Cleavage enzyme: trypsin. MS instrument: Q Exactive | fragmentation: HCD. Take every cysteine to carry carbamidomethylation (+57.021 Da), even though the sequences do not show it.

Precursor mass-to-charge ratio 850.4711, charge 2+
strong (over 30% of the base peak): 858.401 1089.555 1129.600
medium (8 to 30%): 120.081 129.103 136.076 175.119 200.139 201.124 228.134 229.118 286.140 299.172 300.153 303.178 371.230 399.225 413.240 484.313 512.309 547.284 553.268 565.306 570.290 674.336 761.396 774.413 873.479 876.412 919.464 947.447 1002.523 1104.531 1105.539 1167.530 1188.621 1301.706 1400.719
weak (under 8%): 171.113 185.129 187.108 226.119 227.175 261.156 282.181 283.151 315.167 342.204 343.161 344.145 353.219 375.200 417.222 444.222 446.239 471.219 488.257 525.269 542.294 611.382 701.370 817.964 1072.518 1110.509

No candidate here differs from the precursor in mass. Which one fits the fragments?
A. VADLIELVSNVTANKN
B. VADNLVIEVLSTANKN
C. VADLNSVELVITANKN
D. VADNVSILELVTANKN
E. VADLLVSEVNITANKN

Chosen: E (VADLLVSEVNITANKN). Looking at matched b and y ions, we get 10 for A, 7 for B, 8 for C, 6 for D and 15 for E.

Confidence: very high, 99%
Peak identities: 261.156 -> y2, 375.200 -> y3, 446.239 -> y4, 547.284 -> y5, 774.413 -> y7, 873.479 -> y8, 1002.523 -> y9, 1089.555 -> y10, 1188.621 -> y11, 1301.706 -> y12, 171.113 -> b2, 286.140 -> b3, 399.225 -> b4, 512.309 -> b5, 611.382 -> b6, 371.230 -> a4, 484.313 -> a5, 342.204 -> DLL internal, 343.161 -> EVN internal, 413.240 -> ADLL internal